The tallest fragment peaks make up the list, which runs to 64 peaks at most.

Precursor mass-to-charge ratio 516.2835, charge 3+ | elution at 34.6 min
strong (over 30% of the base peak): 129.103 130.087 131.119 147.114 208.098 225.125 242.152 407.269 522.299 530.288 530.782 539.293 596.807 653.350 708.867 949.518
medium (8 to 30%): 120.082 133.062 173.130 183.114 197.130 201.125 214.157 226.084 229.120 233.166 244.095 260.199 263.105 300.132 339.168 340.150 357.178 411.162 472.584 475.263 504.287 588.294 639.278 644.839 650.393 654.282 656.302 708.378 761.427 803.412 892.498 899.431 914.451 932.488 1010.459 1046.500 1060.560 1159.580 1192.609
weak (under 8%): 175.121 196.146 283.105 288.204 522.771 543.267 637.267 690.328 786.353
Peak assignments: 147.114 -> y1 +K | 260.199 -> y2 +I | 407.269 -> y3 +F | 522.299 -> y4 +D | 650.393 -> y5 +K | 892.498 -> y7 +NQ | 949.518 -> y8 +G | 475.263 -> y8²⁺ | 539.293 -> y9²⁺ +Q | 1192.609 -> y10 +D | 596.807 -> y10²⁺ | 653.350 -> y11²⁺ +L | 242.152 -> b2 +LQ | 129.103 -> y1-H2O | 130.087 -> y1-NH3 | 504.287 -> y4-H2O | 761.427 -> y6-NH3 | 932.488 -> y8-NH3 | 1060.560 -> y9-NH3 | 530.288 -> y9-H2O²⁺ | 530.782 -> y9-NH3²⁺ | 588.294 -> y10-NH3²⁺ | 644.839 -> y11-NH3²⁺ | 708.378 -> y12-H2O²⁺ | 708.867 -> y12-NH3²⁺ | 225.125 -> b2-NH3 | 214.157 -> a2 | 201.125 -> int(LD-CO) | 229.120 -> int(LD) | 244.095 -> int(DQ) | 263.105 -> int(DF) | 300.132 -> int(QGN) | 357.178 -> int(QLD) | 120.082 -> Imm-F
Likeliest peptide: LQLDQGNQKDFIK - high
Modified residues: none; Elemental formula: C68H111N19O22; Calculated mass: 1545.8151 Da; Intensity explained: 71%; From protein: Leucine zipper transcription factor-like protein 1 (LZTFL1, Q9NQ48); Observed mass: 1545.829 Da

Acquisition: Sample: Homo sapiens. Fragmented using HCD.